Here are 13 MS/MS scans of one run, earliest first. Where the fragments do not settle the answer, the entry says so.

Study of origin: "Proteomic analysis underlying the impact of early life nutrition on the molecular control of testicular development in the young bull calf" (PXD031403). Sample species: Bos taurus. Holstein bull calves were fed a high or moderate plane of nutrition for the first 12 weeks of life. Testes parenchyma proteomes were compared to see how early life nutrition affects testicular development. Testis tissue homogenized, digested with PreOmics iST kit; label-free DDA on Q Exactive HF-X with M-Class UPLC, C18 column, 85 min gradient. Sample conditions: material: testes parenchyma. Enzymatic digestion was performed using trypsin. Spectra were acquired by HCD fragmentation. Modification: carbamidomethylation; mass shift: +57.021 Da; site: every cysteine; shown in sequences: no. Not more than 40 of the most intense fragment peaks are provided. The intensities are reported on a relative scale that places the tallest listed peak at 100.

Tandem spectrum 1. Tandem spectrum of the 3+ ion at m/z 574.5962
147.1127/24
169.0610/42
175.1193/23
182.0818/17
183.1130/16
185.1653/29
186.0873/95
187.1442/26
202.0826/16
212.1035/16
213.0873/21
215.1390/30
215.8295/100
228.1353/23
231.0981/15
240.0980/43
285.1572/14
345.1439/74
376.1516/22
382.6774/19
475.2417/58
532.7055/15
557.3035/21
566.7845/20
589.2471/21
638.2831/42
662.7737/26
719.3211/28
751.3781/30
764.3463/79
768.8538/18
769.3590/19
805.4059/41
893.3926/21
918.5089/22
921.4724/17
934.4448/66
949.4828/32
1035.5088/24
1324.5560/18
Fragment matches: 893.3926 y7; 1324.5560 y11; 662.7737 y11^2; 719.3211 y12^2; 768.8538 y13^2; 186.0873 b2; 285.1572 b3; 169.0610 b2-17; 345.1439 int(NET); 769.3590 y13^2 iso1
Call: GQVINETSQHHDDLE
Match confidence: 0.80
Competing matches: something else [0.20]
Measured neutral mass: 1720.767 Da

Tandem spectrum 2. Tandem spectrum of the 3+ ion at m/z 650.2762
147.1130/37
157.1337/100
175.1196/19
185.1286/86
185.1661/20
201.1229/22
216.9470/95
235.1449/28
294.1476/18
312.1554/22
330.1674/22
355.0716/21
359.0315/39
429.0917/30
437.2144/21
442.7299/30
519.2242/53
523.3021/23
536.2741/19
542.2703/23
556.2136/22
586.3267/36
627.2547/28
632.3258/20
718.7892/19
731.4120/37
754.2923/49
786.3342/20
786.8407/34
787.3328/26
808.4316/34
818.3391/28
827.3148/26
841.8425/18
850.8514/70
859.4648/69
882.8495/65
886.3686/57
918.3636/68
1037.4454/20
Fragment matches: nothing assigned
Call: unknown
Measured neutral mass: 1947.807 Da

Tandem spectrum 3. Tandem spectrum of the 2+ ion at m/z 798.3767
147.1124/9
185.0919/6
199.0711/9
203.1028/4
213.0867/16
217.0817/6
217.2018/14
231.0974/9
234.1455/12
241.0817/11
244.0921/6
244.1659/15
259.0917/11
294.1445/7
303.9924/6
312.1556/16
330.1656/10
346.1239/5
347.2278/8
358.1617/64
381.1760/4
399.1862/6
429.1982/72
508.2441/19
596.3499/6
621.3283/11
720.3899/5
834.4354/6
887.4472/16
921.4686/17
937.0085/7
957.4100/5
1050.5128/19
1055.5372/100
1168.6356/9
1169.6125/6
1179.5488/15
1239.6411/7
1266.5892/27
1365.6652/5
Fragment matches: nothing assigned
Call: none found
Measured neutral mass: 1594.739 Da

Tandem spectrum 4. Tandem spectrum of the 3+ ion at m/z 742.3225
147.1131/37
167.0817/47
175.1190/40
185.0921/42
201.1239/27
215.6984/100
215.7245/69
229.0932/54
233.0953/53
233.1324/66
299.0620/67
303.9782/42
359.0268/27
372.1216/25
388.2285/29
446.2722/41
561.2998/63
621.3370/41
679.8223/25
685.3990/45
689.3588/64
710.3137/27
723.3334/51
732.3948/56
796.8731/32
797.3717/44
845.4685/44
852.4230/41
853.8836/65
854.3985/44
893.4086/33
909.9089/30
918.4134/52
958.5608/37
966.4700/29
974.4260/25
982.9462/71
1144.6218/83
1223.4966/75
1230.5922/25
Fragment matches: 175.1190 y1; 446.2722 y4; 561.2998 y5; 689.3588 y6; 852.4230 y7; 966.4700 y8; 679.8223 y12^2; 723.3334 y13^2; 796.8731 y14^2; 853.8836 y15^2; 918.4134 y16^2; 982.9462 y17^2; 909.9089 y16-17^2; 974.4260 y17-17^2; 372.1216 b3-18; 233.0953 a2; 797.3717 y14^2 iso1
Call: EMEENFSVEAANYQDTIGR and a sodium ion in place of a proton (+21.982 Da), position not fixed by the fragments
Match confidence: 0.90
Protein's organism: Bos taurus; Measured neutral mass: 2223.946 Da

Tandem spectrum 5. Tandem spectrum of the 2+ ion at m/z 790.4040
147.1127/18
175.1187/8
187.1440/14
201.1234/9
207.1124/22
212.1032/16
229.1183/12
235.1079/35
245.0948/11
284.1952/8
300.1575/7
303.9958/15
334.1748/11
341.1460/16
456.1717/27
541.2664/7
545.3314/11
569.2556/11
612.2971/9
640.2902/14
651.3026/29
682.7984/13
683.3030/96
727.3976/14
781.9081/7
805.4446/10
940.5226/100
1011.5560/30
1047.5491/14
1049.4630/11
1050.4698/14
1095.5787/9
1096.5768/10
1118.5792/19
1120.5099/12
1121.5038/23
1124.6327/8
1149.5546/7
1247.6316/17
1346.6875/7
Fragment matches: 175.1187 y1; 940.5226 y10; 1011.5560 y11; 1124.6327 y12; 212.1032 b2; 341.1460 b3; 456.1717 b4; 569.2556 b5; 640.2902 b6; 612.2971 a6; 300.1575 int(DLA)
Call: PNEDLAPAAEALAAAR
Match confidence: 0.90
PTMs: none; Chemical formula: C67H110N20O24; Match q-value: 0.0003; Protein's organism: Bos taurus; Measured neutral mass: 1578.793 Da; Stretches of unproven order: P1-N2, P7-A15

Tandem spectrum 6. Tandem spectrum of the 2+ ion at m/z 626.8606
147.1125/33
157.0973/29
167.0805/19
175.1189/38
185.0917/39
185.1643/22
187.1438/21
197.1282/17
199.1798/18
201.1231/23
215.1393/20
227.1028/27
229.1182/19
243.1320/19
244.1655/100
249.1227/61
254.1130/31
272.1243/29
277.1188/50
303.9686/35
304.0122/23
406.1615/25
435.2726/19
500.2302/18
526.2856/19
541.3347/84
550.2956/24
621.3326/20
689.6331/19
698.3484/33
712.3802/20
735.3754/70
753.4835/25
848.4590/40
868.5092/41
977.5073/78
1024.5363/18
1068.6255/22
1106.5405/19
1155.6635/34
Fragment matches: 147.1125 y1; 244.1655 y2; 541.3347 y5; 753.4835 y7; 868.5092 y8; 1068.6255 y10; 1155.6635 y11; 185.0917 b2; 272.1243 b3; 500.2302 b5; 712.3802 b7; 167.0805 b2-18; 254.1130 b3-18; 157.0973 a2; 197.1282 int(VP); 201.1231 int(SL); 229.1182 int(LD)
Call: PSSLDLVPSLPK
Match confidence: 0.99
PTMs: none; Chemical formula: C57H97N13O18; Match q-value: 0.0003; Protein's organism: Bos taurus; Measured neutral mass: 1251.707 Da; Stretches of unproven order: L6-V7, P8-L10

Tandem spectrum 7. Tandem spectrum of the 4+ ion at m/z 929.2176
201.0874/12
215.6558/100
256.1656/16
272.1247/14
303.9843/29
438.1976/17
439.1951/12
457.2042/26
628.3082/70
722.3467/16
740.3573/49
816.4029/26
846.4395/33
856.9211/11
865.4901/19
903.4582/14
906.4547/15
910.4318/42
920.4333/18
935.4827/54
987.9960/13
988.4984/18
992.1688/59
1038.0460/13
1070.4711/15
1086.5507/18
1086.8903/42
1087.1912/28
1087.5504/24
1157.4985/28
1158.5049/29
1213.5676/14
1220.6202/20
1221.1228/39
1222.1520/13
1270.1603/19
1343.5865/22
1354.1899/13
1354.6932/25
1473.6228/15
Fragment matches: 628.3082 y6; 856.9211 y16^2; 906.4547 y17^2; 987.9960 y18^2; 1220.6202 y23^2; 846.4395 y24^3; 1354.1899 y26^2; 935.4827 y27^3; 992.1688 y29^3; 1086.5507 y32^3; 272.1247 b3; 457.2042 b5; 740.3573 b8; 910.4318 b10; 439.1951 b5-18; 722.3467 b8-18; 438.1976 int(P(ox)GPP(ox)G); 988.4984 y18^2 iso1; 1086.8903 y32^3 iso1; 1221.1228 y23^2 iso1; 1354.6932 y26^2 iso1
Call: DGVGQP(ox)GLP(ox)GPP(ox)GPP(ox)GPVVYVSEQDRVLASVP(ox)GPEGR
Match confidence: 0.30
Competing matches: something else [0.70]
Measured neutral mass: 3712.841 Da

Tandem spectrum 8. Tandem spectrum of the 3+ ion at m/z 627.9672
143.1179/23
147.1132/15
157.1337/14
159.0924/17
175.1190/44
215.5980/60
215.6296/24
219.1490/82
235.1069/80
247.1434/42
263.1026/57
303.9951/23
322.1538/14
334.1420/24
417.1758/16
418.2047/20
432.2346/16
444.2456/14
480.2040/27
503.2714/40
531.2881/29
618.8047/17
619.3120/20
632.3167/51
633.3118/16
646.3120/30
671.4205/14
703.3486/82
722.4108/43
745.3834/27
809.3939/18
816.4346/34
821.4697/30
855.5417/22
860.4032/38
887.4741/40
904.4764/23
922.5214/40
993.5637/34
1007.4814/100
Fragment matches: 175.1190 y1; 432.2346 y3; 503.2714 y4; 632.3167 y5; 703.3486 y6; 816.4346 y7; 887.4741 y8; 444.2456 y8^2; 646.3120 y12^2; 143.1179 a2; 159.0924 imm. W
Call: AVCM(ox)LSN(deam)TTAIAEAWAR
Match confidence: 0.90
PTMs: oxidation on M4 and deamidation on N7; Chemical formula: C79H128N22O27S2; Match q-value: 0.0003; Measured neutral mass: 1880.880 Da; Stretches of unproven order: A1-L5, S6-T9, W15-A16

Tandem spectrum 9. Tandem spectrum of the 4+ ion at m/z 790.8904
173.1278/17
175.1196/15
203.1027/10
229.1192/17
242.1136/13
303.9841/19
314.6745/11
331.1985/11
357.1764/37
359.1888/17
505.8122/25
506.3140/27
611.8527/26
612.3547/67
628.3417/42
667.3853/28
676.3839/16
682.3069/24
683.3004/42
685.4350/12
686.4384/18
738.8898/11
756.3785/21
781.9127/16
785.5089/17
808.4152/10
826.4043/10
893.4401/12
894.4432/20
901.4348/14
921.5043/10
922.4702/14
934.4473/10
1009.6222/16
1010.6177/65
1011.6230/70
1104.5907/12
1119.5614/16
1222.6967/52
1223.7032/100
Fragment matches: 175.1196 y1; 756.3785 y6; 901.4348 y25^3; 934.4473 y26^3; 203.1027 b2; 359.1888 b4; 242.1136 b3-18; 331.1985 a4
Call: TTGVVLDSGDGVTHAVPVYEGFAMPHSIM(ox)R isolated at M+1
Match confidence: 0.40
Competing matches: TTGVVLDSGDGVTHAVPVYEGFAMP(ox)HSIMR isolated at M+1 [0.15]; something else [0.45]
Same sequence; the site is what is uncertain.
Measured neutral mass: 3159.532 Da (M+1 peak)

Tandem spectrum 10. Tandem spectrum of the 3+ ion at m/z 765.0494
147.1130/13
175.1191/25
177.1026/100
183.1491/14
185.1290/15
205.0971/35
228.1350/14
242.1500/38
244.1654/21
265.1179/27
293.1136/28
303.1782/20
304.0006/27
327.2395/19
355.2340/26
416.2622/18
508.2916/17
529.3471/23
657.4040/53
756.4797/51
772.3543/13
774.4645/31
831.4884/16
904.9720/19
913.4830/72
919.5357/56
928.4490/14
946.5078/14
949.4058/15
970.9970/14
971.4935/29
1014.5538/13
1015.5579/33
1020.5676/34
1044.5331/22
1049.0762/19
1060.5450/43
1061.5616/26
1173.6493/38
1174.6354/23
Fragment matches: 175.1191 y1; 303.1782 y2; 416.2622 y3; 529.3471 y4; 657.4040 y5; 756.4797 y6; 919.5357 y7; 913.4830 y15^2; 970.9970 y16^2; 1044.5331 y17^2; 205.0971 b2; 904.9720 y15-17^2; 177.1026 a2; 228.1350 int(NL); 242.1500 int(QL); 265.1179 int(TY); 355.2340 int(QLL); 971.4935 y16^2 iso1
Call: GFFDPNTHENLTYVQLLQR isolated at M+1
Match confidence: 0.90
PTMs: none; Chemical formula: C104H154N28O31; Protein's organism: Bos taurus; Measured neutral mass: 2292.126 Da (M+1 peak); Stretches of unproven order: G1-F2, P5-T12

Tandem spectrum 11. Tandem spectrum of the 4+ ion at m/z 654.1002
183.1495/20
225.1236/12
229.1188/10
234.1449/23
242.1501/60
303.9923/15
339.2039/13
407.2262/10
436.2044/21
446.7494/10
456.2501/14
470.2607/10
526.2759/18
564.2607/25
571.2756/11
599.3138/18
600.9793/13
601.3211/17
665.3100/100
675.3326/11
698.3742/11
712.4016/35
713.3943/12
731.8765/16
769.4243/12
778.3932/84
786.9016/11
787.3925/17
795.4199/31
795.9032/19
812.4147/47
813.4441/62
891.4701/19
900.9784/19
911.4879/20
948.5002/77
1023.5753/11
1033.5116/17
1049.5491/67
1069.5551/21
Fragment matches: 675.3326 y12^2; 731.8765 y13^2; 795.9032 y14^2; 900.9784 y16^2; 600.9793 y16^3; 599.3138 b5; 712.4016 b6; 813.4441 b7; 407.2262 b7^2; 1023.5753 b9; 786.9016 y14-18^2; 787.3925 y14-17^2; 446.7494 b8-18^2; 339.2039 int(PIQ)
Call: DVRDILTPIQIEATYHLGHHVVS
Match confidence: 0.90
PTMs: none; Chemical formula: C117H185N33O35; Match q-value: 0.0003; Protein's organism: Bos taurus; Measured neutral mass: 2612.372 Da; Peptide ends: one end was not made by the enzyme; Stretches of unproven order: D1-I5, P8-I9, E12-S23

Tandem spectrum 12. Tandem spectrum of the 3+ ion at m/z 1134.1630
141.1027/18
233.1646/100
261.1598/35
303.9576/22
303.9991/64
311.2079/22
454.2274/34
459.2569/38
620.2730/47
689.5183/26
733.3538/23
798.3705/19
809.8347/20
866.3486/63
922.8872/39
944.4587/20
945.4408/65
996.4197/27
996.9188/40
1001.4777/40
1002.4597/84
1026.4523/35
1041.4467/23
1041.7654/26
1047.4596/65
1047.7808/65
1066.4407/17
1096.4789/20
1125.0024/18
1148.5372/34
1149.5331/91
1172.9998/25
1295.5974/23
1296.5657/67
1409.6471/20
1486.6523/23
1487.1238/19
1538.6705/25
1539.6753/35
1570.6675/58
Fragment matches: nothing assigned
Call: unassigned
Measured neutral mass: 3399.467 Da

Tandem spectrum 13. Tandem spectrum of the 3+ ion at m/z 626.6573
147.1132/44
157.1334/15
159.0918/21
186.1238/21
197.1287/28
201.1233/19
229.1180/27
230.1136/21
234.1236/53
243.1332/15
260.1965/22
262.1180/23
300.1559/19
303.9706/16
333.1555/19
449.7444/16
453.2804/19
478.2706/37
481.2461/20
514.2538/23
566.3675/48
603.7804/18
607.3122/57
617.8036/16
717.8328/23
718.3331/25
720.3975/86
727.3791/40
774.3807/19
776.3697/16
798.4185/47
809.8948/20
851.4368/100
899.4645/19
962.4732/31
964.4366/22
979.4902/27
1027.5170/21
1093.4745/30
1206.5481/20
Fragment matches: nothing assigned
Call: unassigned
Measured neutral mass: 1876.950 Da